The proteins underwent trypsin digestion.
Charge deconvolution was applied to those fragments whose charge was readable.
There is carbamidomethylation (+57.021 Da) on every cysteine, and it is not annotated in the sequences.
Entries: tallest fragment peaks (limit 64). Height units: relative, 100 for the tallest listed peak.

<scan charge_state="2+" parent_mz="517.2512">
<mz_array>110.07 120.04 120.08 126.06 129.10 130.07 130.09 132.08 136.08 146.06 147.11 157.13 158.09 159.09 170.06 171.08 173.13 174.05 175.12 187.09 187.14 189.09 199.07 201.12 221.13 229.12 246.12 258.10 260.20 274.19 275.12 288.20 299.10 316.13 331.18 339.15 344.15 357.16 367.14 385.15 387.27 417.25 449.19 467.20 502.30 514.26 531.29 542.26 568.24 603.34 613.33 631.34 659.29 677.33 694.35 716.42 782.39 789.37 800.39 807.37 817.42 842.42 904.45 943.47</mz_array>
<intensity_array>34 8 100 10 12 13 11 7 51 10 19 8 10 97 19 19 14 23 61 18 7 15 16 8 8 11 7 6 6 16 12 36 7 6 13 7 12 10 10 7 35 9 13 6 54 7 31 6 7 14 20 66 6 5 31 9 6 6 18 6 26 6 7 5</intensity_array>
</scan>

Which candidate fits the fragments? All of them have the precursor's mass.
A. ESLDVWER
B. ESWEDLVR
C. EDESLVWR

Chosen: B (ESWEDLVR).

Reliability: very strong, 99%
Annotation:
* 158.09 = y1-NH3
* 159.09 = imm W
* 175.12 = y1
* 189.09 = a2
* 199.07 = b2-H2O
* 274.19 = y2
* 385.15 = b3-H2O
* 387.27 = y3
* 502.30 = y4
* 613.33 = y5-H2O
* 631.34 = y5
* 800.39 = y6-NH3
* 817.42 = y6
* 904.45 = y7